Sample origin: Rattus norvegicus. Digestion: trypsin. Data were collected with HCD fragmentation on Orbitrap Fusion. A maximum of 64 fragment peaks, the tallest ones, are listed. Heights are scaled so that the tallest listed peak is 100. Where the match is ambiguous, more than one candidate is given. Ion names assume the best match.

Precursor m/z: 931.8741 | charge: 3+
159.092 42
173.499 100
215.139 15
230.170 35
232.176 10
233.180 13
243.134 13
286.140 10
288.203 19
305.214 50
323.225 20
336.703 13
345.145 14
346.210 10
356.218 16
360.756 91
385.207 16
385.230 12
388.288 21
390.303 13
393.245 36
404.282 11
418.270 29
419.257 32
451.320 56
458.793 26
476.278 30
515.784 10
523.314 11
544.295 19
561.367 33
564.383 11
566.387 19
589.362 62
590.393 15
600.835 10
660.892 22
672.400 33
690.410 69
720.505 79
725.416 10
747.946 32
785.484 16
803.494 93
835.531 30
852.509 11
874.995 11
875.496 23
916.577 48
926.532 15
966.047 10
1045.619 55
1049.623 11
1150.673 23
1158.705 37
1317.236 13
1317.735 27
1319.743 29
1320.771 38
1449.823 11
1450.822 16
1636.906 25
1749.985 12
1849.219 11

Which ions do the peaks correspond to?
451.320 (y1), 720.505 (y3), 360.756 (y3++), 835.531 (y4), 418.270 (y4++), 1049.623 (y6), 1150.673 (y7), 1320.771 (y9), 660.892 (y9++), 1449.823 (y10), 725.416 (y10++), 874.995 (y12++), 419.257 (b1), 476.278 (b2), 589.362 (b3), 690.410 (b4), 803.494 (b5), 916.577 (b6), 1045.619 (b7), 1158.705 (b8), 590.393 (y2-NH3), 672.400 (b4-H2O), 785.484 (b5-H2O), 561.367 (a3), 215.139 (int LT), 243.134 (int IE), 356.218 (int LIE), 159.092 (W immonium), 305.214 (cleaved tag), 875.496 (y12++ 13C), 1450.822 (y10 13C)

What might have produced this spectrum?
(+304.21)-NGLTLIELWEGLTVDDIRK(+304.21)
Conf.: almost certain, 99%
Other candidates: none

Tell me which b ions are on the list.
b1, b2, b3, b4, b5, b6, b7 and b8.

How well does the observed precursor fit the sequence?
Calculation gives m/z 931.8717, hence an error of +2.6 ppm.

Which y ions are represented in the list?
y1, y3, y4, y6, y7, y9, y10 and y12.

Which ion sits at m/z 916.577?
m/z 916.577, ion b6, the first 6 residues (NGLTLI), charge 1+.